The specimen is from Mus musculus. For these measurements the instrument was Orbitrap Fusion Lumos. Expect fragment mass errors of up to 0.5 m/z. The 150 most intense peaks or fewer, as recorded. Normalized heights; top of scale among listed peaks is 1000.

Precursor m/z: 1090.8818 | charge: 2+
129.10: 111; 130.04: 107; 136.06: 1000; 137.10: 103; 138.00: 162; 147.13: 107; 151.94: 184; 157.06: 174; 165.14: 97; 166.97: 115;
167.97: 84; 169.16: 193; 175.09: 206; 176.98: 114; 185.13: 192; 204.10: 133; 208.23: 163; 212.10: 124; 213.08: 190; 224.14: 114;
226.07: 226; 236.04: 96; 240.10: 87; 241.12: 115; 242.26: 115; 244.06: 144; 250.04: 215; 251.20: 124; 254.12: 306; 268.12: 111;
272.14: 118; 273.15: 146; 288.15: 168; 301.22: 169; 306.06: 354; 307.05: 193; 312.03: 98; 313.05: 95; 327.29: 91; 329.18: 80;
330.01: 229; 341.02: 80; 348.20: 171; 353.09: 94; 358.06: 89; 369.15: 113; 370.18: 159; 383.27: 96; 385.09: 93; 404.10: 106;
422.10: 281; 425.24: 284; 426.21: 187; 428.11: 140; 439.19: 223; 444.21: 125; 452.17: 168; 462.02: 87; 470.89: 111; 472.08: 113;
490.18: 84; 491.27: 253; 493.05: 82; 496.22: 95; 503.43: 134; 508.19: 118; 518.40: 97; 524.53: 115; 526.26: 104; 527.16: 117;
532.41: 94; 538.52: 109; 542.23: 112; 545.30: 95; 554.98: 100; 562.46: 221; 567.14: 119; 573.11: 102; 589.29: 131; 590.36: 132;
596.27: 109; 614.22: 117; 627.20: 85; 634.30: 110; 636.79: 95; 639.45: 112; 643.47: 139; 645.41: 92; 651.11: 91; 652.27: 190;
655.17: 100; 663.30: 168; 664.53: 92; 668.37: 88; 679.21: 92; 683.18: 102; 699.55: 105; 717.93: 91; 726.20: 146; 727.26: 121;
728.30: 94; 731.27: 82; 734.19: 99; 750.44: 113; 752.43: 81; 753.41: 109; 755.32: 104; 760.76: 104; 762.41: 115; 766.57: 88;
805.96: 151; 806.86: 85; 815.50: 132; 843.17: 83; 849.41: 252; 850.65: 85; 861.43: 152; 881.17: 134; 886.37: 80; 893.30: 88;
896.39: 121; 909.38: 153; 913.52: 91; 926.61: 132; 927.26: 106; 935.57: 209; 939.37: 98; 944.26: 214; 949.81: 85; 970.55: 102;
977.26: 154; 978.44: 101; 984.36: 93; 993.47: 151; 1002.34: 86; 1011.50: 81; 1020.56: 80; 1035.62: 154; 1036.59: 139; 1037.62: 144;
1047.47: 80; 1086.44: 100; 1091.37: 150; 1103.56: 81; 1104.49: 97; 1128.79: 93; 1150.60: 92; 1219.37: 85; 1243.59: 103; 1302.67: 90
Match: unassigned
Observed mass: 2179.749 Da